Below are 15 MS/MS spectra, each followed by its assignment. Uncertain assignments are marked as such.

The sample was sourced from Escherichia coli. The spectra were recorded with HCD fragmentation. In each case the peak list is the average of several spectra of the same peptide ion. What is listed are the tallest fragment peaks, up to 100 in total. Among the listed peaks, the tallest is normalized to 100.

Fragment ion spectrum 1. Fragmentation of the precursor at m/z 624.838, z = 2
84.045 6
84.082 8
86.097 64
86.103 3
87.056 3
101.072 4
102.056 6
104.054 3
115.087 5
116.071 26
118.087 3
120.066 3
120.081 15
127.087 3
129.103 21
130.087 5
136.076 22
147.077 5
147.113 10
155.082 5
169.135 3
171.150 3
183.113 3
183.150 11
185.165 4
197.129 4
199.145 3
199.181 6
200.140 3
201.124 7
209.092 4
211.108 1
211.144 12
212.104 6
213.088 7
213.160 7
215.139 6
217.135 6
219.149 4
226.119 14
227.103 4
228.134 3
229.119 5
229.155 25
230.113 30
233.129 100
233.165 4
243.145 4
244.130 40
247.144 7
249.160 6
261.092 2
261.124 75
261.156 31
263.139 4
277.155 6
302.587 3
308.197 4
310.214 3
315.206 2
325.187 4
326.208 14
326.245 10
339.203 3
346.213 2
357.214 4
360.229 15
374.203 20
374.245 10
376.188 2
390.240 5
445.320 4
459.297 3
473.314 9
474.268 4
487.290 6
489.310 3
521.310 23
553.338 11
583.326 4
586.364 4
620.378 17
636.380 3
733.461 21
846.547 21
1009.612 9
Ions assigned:
147.11	y1
261.16	y2
360.23	y3
473.31	y4
261.12	b2
374.20	b3
487.29	b4
129.10	y1-18
130.09	y1-17
243.15	y2-18
244.13	y2-17
197.13	b2-64
310.21	b3-64
583.33	b5-64
233.13	a2
346.21	a3
459.30	a4
185.17	internal IV-28
213.16	internal IV
84.05	immonium E-18
84.08	immonium K-17
86.10	immonium L/I
87.06	immonium N
102.06	immonium E
104.05	immonium M
ID: M[+15.9949]LIIC[+57.0215]EIVNK
Reliability: confident
Lower-ranked matches: none
Calculated monoisotopic mass: 1247.6618 Da
Matched intensity: 49%
Bond coverage: 7 of 9

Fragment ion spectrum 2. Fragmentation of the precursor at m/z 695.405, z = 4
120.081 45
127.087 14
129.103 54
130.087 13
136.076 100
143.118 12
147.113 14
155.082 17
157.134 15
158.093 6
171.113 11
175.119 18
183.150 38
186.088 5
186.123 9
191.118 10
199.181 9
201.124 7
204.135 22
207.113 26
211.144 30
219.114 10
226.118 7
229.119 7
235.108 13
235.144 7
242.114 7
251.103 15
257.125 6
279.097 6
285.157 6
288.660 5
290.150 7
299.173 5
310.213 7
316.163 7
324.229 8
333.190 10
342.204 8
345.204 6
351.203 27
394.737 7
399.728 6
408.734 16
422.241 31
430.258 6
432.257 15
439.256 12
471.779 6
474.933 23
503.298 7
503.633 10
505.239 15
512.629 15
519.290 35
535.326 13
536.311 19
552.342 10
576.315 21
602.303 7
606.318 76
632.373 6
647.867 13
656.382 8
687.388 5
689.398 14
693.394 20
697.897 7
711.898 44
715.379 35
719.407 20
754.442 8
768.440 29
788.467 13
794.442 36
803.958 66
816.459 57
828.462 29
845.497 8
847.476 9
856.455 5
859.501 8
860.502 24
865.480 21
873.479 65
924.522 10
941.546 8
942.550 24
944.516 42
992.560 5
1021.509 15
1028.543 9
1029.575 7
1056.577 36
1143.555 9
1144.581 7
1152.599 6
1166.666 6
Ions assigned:
175.12	y1
333.19	y3
432.26	y4
519.29	y5
606.32	y6
719.41	y7
816.46	y8
408.73	y8^2
873.48	y9
944.52	y10
171.11	b2
158.09	y1-17
316.16	y3-17
351.20	y7-18^2
399.73	y8-18^2
856.46	y9-17
865.48	y17-18^2
143.12	a2
226.12	internal AGP
ID: LGVEHLVA[+42.0470]LGHQQIALLAGPLSSVSAR
Reliability: probable
Lower-ranked matches: none
Calculated monoisotopic mass: 2777.5916 Da
Matched intensity: 26%
Bond coverage: 10 of 26
From protein: Lactose operon repressor (lacI, P03023)

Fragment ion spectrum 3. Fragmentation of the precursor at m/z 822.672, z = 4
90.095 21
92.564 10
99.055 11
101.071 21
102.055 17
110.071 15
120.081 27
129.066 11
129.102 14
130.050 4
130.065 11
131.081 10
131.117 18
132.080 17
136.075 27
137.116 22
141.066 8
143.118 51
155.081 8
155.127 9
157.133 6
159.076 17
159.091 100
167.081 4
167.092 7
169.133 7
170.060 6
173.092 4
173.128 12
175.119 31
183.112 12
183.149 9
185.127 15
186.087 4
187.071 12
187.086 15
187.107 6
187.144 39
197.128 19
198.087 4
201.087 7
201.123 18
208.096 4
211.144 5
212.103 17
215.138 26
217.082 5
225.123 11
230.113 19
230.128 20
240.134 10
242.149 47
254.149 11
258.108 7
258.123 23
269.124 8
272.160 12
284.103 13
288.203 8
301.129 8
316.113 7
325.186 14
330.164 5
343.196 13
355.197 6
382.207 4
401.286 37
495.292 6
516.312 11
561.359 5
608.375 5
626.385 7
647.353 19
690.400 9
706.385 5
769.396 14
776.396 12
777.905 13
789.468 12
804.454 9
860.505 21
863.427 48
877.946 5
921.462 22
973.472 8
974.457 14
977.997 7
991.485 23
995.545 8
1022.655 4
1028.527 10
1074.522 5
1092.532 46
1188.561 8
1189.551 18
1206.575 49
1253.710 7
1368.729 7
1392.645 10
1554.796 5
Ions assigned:
175.12	y1
288.20	y2
401.29	y3
516.31	y4
647.35	y5
776.40	y6
991.49	y8
1092.53	y9
1206.58	y10
1392.65	y11
863.43	b8
973.47	y8-18
1074.52	y9-18
1188.56	y10-18
1189.55	y10-17
974.46	b9-18
242.15	internal GIA
355.20	internal SIGP
101.07	immonium Q
102.06	immonium E
120.08	immonium F
159.09	immonium W
ID: FTSIGPLM[+15.9949]EK[+8.0142]IGNGGKGIAWNTQSEMDLLR
Reliability: likely
Lower-ranked matches: FTSIGPLMEK[+8.0142]IGNGGKGIAW[+15.9949]NTQSEMDLLR [unlikely]
From protein: Respiratory nitrate reductase 1 alpha chain (narG, P09152)

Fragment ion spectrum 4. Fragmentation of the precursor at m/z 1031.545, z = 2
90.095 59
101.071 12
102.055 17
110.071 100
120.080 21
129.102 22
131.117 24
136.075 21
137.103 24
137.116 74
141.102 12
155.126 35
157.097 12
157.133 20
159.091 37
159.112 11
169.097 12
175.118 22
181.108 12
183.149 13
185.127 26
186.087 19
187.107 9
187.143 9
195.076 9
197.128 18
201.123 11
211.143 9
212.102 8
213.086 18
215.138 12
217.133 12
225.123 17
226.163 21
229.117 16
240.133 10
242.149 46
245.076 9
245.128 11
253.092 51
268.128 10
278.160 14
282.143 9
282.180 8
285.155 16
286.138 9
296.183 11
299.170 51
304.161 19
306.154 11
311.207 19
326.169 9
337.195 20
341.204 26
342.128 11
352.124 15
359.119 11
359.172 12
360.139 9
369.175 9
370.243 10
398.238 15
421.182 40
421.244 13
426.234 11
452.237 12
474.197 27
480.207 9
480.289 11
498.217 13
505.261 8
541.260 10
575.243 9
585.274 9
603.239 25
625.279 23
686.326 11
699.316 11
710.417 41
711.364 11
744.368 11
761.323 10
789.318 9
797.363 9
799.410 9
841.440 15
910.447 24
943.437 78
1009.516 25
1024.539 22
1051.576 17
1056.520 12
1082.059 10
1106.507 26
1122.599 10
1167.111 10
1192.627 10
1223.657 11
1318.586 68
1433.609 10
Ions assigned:
155.13	y1
341.20	y2
585.27	y4
699.32	y5
943.44	y7
1056.52	y8
1192.63	y9
242.15	b2
299.17	b3
398.24	b4
137.12	y1-18
452.24	y3-18
225.12	b2-17
282.14	b3-17
370.24	a4
268.13	internal GVE-18
285.16	internal QGV
286.14	internal GVE
342.13	internal ETE-18
359.12	internal NDE
359.17	internal PFN
360.14	internal ETE
474.20	internal PFND
480.29	internal TELK[+8.0142]
603.24	internal PFNDE
789.32	internal PFNDEW
101.07	immonium Q
102.06	immonium E
120.08	immonium F
159.09	immonium W
ID: IQGVETELK[+8.0142]IPFNDEWK[+8.0142]
Reliability: confident
Lower-ranked matches: none
Calculated monoisotopic mass: 2061.0754 Da
Matched intensity: 34%
Bond coverage: 10 of 16
From protein: Colicin I receptor (cirA, P17315)

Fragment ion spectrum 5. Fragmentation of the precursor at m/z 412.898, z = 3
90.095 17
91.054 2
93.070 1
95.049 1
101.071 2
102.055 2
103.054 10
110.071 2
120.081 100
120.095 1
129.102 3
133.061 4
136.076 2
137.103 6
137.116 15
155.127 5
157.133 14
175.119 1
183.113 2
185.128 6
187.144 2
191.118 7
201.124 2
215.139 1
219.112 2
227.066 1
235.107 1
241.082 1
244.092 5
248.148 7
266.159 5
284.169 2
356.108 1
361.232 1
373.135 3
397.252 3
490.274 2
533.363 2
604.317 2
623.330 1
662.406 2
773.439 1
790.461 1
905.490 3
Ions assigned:
155.13	y1
284.17	y2
397.25	y3
533.36	y4
662.41	y5
790.46	y6
905.49	y7
219.11	b2
137.12	y1-18
266.16	y2-18
773.44	y6-17
191.12	a2
157.13	internal AI-28
185.13	internal AI
244.09	internal DQ
373.14	internal DQE
101.07	immonium Q
102.06	immonium E
120.08	immonium F
ID: FAIDQEK[+8.0142]LEK[+8.0142]
Reliability: confident
Lower-ranked matches: none
Calculated monoisotopic mass: 1235.6733 Da
Matched intensity: 71%
Bond coverage: 8 of 9
From protein: Transaldolase B (talB, P0A870)

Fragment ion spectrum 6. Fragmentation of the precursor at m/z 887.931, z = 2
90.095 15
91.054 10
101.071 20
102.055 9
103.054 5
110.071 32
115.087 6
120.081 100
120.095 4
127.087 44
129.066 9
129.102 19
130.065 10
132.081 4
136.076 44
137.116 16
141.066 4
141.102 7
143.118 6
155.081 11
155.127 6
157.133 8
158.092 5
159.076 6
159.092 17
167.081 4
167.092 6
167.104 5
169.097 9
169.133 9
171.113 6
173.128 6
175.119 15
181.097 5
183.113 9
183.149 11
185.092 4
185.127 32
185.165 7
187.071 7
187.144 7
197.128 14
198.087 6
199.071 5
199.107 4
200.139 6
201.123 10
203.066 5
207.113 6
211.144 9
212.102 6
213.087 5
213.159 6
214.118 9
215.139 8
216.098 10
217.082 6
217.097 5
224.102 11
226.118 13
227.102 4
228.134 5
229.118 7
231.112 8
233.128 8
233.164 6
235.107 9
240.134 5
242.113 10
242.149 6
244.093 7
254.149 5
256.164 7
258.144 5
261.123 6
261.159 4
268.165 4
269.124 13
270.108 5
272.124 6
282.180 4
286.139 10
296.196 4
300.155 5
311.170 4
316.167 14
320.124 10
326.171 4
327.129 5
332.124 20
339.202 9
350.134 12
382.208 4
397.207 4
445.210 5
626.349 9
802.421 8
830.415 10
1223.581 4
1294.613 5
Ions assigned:
185.13	y1
316.17	y2
445.21	y3
830.42	y14^2
203.07	b2
350.13	b3
332.12	b3-18
102.06	immonium E
120.08	immonium F
ID: DSFLASLTEAER[+10.0083]EMR[+10.0083]
Reliability: probable
Lower-ranked matches: none
Calculated monoisotopic mass: 1773.8470 Da
Matched intensity: 21%
Bond coverage: 6 of 14
From protein: Stringent starvation protein A (sspA, P0ACA3)

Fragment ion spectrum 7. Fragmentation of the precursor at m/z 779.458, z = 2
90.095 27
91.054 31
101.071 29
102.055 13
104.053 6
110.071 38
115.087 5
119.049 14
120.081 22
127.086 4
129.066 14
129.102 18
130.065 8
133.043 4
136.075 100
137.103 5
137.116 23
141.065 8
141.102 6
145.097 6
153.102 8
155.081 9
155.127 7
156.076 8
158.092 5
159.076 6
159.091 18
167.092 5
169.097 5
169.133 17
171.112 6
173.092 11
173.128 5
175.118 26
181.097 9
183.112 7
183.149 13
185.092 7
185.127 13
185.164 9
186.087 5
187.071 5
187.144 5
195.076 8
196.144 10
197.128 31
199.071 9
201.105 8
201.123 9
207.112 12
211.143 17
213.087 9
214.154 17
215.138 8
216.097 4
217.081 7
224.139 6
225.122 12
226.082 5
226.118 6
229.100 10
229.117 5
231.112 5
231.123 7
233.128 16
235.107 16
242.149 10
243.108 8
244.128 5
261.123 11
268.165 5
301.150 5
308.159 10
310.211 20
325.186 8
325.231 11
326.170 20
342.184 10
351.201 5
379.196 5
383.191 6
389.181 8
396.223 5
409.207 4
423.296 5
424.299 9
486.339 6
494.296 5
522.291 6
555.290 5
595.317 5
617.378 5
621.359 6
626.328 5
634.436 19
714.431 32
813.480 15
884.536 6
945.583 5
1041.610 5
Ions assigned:
155.13	y1
325.23	y3
424.30	y4
634.44	y6
945.58	y9
242.15	b2
137.12	y1-18
224.14	b2-18
225.12	b2-17
325.19	b3-18
326.17	b3-17
396.22	b4-18
595.32	b6-18
101.07	a1
214.15	a2
ID: QLTAQAPVDPIVLGK[+8.0142]
Reliability: probable
Lower-ranked matches: none
Calculated monoisotopic mass: 1556.9017 Da
Matched intensity: 17%
Bond coverage: 6 of 14
From protein: Ribosome maturation factor RimM (rimM, P0A7X6)

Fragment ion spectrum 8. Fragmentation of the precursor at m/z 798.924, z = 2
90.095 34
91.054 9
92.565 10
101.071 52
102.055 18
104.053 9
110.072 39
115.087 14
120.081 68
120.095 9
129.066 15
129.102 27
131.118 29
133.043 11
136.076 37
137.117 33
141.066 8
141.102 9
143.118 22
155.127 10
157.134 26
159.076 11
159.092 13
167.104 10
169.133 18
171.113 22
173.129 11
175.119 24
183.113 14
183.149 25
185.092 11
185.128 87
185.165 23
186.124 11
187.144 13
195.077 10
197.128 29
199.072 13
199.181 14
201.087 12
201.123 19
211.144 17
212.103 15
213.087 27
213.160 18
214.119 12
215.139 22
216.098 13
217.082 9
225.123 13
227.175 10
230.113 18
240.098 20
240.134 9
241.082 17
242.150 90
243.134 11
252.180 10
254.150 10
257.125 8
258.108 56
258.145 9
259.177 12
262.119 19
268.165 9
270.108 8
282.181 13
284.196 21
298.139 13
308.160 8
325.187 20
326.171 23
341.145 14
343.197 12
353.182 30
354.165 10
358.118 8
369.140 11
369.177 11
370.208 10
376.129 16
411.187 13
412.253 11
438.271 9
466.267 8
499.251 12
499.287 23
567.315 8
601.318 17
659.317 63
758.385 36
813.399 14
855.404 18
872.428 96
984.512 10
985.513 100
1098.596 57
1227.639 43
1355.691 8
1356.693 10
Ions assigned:
185.13	y1
284.20	y2
412.25	y3
499.29	y4
659.32	y5
758.39	y6
872.43	y7
985.51	y8
1227.64	y10
1355.69	y11
129.07	b2
242.15	b3
370.21	b4
499.25	b5
855.40	y7-17
353.18	b4-17
101.07	a2
358.12	internal C[+57.0215]SQ-18
376.13	internal C[+57.0215]SQ
102.06	immonium E
133.04	immonium C(cam)
1356.69	y11 13C
ID: GALQEILNVC[+57.0215]SQVR[+10.0083]
Reliability: confident
Lower-ranked matches: none
Calculated monoisotopic mass: 1595.8329 Da
Matched intensity: 37%
Bond coverage: 12 of 13
From protein: Magnesium-transporting ATPase, P-type 1 (mgtA, P0ABB8)

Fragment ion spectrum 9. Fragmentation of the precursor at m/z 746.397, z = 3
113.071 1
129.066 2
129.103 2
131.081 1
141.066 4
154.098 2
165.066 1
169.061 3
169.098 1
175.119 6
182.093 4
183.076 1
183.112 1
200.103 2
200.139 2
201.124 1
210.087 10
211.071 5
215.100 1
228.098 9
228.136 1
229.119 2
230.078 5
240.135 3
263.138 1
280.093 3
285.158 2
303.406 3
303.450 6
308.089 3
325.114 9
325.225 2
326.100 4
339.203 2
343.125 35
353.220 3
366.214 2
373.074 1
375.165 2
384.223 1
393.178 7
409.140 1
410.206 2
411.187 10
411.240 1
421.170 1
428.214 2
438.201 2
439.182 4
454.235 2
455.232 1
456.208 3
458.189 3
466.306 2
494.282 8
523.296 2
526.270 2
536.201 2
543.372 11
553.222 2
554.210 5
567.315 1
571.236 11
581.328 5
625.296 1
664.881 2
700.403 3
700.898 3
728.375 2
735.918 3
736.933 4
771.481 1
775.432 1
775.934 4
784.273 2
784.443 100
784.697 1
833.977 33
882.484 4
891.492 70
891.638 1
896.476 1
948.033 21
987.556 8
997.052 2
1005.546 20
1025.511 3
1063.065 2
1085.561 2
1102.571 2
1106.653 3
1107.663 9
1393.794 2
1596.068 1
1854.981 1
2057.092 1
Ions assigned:
175.12	y1
543.37	y4
771.48	y6
987.56	y8
494.28	y8^2
664.88	y11^2
700.40	y12^2
735.92	y13^2
784.44	y14^2
833.98	y15^2
891.49	y16^2
948.03	y17^2
1005.55	y18^2
228.10	b2
343.13	b3
456.21	b4
571.24	b5
1085.56	y9-17
775.43	y14-18^2
775.93	y14-17^2
210.09	b2-18
211.07	b2-17
325.11	b3-18
326.10	b3-17
438.20	b4-18
439.18	b4-17
553.22	b5-18
554.21	b5-17
200.10	a2
428.21	a4
169.10	internal PA
201.12	internal DI-28
215.10	internal DV
229.12	internal DI
230.08	internal ND
240.14	internal PAA
339.20	internal VPAA
353.22	internal PAAL
458.19	internal NDID
466.31	internal PAALI
581.33	internal PAALID
700.90	y12^2 13C
ID: [+42.0106]-ANDIDVPAALIDSEIDVLRR
Reliability: confident
Lower-ranked matches: none
Calculated monoisotopic mass: 2236.1699 Da
Matched intensity: 77%
Bond coverage: 12 of 19
From protein: Trigger factor (tig, P0A850)

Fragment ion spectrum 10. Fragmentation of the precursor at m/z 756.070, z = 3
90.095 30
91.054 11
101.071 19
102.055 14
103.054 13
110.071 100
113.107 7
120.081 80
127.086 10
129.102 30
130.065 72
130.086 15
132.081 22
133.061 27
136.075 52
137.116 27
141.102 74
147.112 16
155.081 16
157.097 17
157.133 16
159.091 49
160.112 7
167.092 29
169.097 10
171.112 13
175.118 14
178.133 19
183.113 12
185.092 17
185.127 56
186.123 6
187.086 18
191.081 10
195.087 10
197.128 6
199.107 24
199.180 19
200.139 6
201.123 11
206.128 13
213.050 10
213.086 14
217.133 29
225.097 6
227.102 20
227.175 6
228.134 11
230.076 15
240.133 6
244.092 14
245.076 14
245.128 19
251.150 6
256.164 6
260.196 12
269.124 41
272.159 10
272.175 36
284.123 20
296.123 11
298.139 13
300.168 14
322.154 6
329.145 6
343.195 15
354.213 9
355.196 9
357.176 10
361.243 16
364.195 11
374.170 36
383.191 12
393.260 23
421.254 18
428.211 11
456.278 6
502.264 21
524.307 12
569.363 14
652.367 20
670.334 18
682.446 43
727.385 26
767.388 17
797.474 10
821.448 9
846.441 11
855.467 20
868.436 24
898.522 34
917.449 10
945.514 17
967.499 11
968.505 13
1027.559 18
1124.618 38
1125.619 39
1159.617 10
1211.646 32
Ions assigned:
185.13	y1
272.16	y2
343.20	y3
456.28	y4
569.36	y5
682.45	y6
797.47	y7
898.52	y8
1027.56	y9
1124.62	y10
1211.65	y11
228.13	b2
200.14	a2
102.06	immonium E
159.09	immonium W
1125.62	y10 13C
ID: LNGVDEKIWSPETDLLLASR[+10.0083]
Reliability: confident
Lower-ranked matches: none
Calculated monoisotopic mass: 2265.1880 Da
Matched intensity: 20%
Bond coverage: 12 of 19
From protein: Glycogen synthase (glgA, P0A6U8)

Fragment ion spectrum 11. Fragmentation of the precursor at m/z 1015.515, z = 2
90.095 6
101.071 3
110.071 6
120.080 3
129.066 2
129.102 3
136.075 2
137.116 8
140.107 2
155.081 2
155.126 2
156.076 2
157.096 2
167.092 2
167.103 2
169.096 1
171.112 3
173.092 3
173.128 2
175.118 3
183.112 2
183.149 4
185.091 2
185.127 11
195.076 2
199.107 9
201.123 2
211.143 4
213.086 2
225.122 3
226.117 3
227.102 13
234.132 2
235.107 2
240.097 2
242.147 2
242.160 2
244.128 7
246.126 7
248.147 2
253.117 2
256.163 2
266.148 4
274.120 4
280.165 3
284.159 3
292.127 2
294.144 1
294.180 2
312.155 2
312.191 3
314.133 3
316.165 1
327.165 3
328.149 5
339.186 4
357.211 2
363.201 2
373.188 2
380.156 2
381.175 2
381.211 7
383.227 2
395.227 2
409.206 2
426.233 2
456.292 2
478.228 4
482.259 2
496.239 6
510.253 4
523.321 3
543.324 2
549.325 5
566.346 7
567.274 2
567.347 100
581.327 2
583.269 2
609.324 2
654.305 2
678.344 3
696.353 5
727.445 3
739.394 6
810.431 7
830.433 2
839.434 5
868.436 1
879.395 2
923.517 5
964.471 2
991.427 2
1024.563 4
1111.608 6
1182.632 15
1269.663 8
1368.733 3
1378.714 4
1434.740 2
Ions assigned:
201.12	b2
839.43	y8-18
183.11	b2-18
280.17	b3-18
409.21	b4-18
696.35	b6-18
173.13	a2
ID: LSPEM[+57.0215]VSASTLAGDPITAR[+57.0215]
Reliability: possible
Lower-ranked matches: none

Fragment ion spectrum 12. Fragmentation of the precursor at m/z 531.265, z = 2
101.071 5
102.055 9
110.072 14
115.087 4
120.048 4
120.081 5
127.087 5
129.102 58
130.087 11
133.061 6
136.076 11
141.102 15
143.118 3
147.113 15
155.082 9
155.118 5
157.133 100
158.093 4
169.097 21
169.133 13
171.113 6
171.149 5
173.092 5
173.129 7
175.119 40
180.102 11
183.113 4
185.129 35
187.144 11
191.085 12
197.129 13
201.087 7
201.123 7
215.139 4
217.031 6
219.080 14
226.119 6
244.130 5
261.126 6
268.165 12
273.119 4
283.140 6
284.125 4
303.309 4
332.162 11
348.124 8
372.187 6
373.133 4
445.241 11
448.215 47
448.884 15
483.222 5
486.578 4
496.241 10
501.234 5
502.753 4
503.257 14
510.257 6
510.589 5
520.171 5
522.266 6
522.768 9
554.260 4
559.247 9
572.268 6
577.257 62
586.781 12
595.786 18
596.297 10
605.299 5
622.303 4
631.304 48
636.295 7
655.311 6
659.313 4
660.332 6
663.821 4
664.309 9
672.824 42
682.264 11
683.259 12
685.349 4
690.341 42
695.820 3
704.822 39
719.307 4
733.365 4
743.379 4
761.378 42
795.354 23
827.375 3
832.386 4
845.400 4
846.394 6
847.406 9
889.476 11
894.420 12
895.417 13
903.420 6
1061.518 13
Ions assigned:
175.12	y1
448.22	y4
577.26	y5
690.34	y6
761.38	y7
889.48	y8
445.24	y8^2
502.75	y9^2
372.19	b4
158.09	y1-17
273.12	y2-17
559.25	y5-18
283.14	b3-18
284.13	b3-17
596.30	b6-18
1061.52	parent
102.06	immonium E
ID: GDKAIEGTDR
Reliability: confident
Lower-ranked matches: none
Calculated monoisotopic mass: 1060.5149 Da
Matched intensity: 26%
Bond coverage: 7 of 9
From protein: Acetyl-coenzyme A synthetase (acs, P27550)

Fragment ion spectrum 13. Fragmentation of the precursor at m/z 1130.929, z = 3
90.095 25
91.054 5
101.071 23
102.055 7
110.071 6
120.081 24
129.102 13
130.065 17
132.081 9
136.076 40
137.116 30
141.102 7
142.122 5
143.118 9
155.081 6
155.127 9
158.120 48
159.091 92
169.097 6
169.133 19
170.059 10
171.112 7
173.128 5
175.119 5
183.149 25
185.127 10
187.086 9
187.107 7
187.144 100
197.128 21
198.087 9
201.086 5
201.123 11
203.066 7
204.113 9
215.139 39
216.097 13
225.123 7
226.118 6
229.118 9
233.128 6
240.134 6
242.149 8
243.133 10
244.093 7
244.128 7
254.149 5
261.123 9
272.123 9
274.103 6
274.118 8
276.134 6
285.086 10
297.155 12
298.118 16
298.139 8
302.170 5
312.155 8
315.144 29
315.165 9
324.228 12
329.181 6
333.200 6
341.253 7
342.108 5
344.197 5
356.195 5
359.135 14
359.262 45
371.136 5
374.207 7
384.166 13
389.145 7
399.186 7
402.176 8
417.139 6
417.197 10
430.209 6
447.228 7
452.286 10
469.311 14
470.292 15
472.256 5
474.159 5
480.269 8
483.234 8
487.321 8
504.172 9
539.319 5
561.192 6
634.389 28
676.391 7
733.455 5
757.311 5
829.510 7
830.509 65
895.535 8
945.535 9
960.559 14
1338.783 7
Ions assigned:
215.14	b2
302.17	b3
417.20	b4
201.12	y1-17
197.13	b2-18
399.19	b4-18
757.31	b7-18
187.14	a2
272.12	internal DGV
297.16	internal QSV-18
315.17	internal QSV
324.23	internal PLL
329.18	internal LQS
344.20	internal SGK[+71.0371]
359.14	internal WDG
371.14	internal SDW-18
374.21	internal YPL
384.17	internal WQS-18
389.15	internal SDW
402.18	internal WQS
417.14	internal DWD
447.23	internal SVYP
452.29	internal PLLQ
472.26	internal QSGK[+71.0371]
474.16	internal DWDG
504.17	internal SDWD
539.32	internal PLLQS
101.07	immonium Q
120.08	immonium F
136.08	immonium Y
159.09	immonium W
ID: TLSDWDGVWQSVYPLLQSGK[+71.0371]LDPIFQKK[+71.0371]
Reliability: possible
Lower-ranked matches: none

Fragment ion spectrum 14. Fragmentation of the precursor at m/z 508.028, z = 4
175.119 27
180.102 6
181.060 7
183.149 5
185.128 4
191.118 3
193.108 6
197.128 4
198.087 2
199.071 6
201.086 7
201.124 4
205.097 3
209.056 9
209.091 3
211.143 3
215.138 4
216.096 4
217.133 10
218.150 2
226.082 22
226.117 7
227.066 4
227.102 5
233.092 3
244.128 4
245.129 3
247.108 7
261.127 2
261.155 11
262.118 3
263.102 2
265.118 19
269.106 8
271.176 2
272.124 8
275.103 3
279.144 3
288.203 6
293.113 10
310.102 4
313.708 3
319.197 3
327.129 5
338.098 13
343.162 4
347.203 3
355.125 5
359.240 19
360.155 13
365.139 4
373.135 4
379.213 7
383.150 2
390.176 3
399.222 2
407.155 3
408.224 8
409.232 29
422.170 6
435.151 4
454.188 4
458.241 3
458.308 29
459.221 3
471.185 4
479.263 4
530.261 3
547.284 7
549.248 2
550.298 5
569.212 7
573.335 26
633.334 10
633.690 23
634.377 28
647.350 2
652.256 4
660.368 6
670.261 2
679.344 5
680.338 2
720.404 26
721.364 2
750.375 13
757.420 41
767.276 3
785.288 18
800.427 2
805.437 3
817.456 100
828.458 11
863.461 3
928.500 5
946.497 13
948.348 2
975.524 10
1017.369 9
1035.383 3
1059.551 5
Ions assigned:
175.12	y1
288.20	y2
359.24	y3
458.31	y4
573.34	y5
720.40	y6
817.46	y7
409.23	y7^2
946.50	y8
271.18	y2-17
800.43	y7-17
355.13	internal ENE-18
360.16	internal PFD
373.14	internal ENE
399.22	internal DVAL
459.22	internal PFDV
530.26	internal PFDVA
ID: M[+15.9949]PVIKVRENEPFDVALR
Reliability: confident
Lower-ranked matches: none
Calculated monoisotopic mass: 2028.0826 Da
Matched intensity: 37%
Bond coverage: 8 of 16
From protein: Small ribosomal subunit protein bS21 (rpsU, P68679)

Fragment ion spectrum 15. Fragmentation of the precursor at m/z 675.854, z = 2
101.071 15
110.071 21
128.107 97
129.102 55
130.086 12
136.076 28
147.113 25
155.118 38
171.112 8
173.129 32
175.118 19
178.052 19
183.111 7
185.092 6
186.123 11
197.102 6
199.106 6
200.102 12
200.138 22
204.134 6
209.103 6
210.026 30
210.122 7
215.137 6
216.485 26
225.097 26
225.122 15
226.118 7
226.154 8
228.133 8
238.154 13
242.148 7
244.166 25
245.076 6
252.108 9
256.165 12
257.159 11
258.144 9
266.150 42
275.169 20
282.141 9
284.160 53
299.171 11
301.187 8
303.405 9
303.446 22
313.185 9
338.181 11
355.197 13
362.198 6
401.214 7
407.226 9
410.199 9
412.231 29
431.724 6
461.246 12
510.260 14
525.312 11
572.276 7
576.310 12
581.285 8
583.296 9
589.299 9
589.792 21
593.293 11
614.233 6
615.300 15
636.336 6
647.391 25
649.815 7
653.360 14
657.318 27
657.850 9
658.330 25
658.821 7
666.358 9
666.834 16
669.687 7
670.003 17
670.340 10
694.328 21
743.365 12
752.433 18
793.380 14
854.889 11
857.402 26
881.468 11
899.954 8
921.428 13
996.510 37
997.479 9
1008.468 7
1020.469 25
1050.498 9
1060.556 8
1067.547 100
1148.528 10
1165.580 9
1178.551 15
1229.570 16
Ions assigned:
147.11	y1
275.17	y2
412.23	y3
525.31	y4
653.36	y5
752.43	y6
881.47	y7
996.51	y8
1067.55	y9
284.16	b2
355.20	b3
129.10	y1-18
130.09	y1-17
257.16	y2-18
258.14	y2-17
636.34	y5-17
589.30	y10-18^2
589.79	y10-17^2
266.15	b2-18
128.11	a1
256.17	a2
101.07	immonium Q
110.07	immonium H
ID: [+42.0106]-LQADEVQLHQK
Reliability: confident
Lower-ranked matches: none
Calculated monoisotopic mass: 1349.6939 Da
Matched intensity: 39%
Bond coverage: 9 of 10
From protein: LPS-assembly protein LptD (lptD, P31554)